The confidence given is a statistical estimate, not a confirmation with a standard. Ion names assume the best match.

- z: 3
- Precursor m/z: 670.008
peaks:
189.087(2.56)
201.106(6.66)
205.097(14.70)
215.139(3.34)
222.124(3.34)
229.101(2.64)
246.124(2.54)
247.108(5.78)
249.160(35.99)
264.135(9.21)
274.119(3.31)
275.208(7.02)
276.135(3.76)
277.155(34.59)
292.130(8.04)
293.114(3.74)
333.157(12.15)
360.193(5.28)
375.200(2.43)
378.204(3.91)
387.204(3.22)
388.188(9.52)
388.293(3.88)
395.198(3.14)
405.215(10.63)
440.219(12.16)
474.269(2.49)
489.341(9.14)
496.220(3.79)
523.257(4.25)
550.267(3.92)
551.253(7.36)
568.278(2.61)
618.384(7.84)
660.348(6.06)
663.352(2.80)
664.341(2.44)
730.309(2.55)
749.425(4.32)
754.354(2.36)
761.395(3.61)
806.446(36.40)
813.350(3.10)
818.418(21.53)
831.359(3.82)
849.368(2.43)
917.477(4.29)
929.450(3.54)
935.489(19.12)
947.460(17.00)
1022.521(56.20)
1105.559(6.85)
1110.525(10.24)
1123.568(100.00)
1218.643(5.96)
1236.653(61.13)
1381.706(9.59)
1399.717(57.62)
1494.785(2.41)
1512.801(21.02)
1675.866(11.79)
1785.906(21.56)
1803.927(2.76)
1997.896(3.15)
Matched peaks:
189.087: internal-TS
205.097: b2
215.139: internal-LT
249.160: internal-YL-CO
264.135: internal-QY-CO
275.208: y2
276.135: internal-FQ
277.155: internal-YL
292.130: internal-QY
333.157: b3
360.193: internal-YLT-H2O
378.204: internal-YLT
388.293: y3
405.215: internal-QYL
440.219: internal-YLY
489.341: y4
496.220: b4
568.278: internal-QYLY
618.384: y5
664.341: precursor-NH3+++
749.425: y6
754.354: b6-H2O
806.446: y7
917.477: y8-H2O
935.489: y8
1022.521: y9
1105.559: y10-H2O
1123.568: y10
1218.643: y11-H2O
1236.653: y11
1381.706: y12-H2O
1399.717: y12
1494.785: y13-H2O
1512.801: y13
1675.866: y14
1785.906: y15-H2O
1803.927: y15
Rank 1: GFQYLYLTSEGMETLKK (confidence 0.99)
Modifications: none
Molecular formula: C92H142N20O28S
Cleavages seen: 14 of 16
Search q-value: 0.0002
From protein: Acetyl-CoA carboxylase (ACC1, Q00955)
Position in protein: 1652-1668
Protein's organism: Saccharomyces cerevisiae
Observed mass: 2007.002 Da

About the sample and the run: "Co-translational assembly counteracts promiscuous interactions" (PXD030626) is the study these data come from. Organism: Saccharomyces cerevisiae. Sample details: material: affinity pull-down eluate. The proteins underwent trypsin digestion. The instrument in this experiment was Orbitrap Fusion Lumos. Charge deconvolution was applied to those fragments whose charge was readable.